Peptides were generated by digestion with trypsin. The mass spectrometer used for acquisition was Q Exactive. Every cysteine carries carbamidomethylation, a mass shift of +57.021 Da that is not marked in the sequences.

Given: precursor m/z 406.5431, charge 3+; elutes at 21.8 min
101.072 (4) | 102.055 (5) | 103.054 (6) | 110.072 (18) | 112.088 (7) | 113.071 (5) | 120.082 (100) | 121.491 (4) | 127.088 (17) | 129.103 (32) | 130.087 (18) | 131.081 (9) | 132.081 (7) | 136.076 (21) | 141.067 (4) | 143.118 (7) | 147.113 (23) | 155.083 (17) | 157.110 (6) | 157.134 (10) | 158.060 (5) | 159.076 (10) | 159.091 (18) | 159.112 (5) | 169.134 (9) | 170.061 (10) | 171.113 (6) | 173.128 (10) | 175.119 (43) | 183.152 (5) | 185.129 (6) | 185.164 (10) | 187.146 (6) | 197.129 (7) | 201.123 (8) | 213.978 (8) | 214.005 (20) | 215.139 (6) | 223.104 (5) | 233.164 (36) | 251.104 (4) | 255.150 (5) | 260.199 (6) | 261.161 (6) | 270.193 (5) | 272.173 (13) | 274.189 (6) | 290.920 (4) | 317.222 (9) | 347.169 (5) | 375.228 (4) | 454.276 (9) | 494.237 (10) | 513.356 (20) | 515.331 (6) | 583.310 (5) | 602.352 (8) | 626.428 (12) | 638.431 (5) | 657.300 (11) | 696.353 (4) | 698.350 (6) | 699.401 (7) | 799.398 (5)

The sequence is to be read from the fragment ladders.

The precursor at m/z 406.5431, charge 3+, has a neutral mass of 1216.607 Da.

Here is the y series, read from the C-terminus and starting from water plus a proton (19.018):
y1 147.113: +128.095 = K
y2 260.199: +113.086 = L/I
y3 317.222: +57.023 = G
y4 454.276: +137.054 = H
y5 583.310: +129.034 = E
y6 698.350: +115.040 = D
y7 799.398: +101.048 = T
From the last y ion up to MH+: 418.22 = an unread stretch

Result: <gap 418.22>TDEHGLK, incomplete where a mass is shown. Leu and Ile weigh the same, so both are written L.

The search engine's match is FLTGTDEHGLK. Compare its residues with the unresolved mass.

The gap of 418.22 is FLTG, calculated 418.222.
Its calculated mass is 1216.609 Da, and the precursor gives 1216.607.

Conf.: very strong, 99%
Assignments: y1 +K 147.113, y2 +L 260.199, y3 +G 317.222, y3(2+) 159.112, y4 +H 454.276, y5 +E 583.310, y6 +D 698.350, y7 +T 799.398, b2 +FL 261.161, y1-H2O 129.103, y1-NH3 130.087, a2 233.164, immonium E 102.055, immonium H 110.072, immonium F 120.082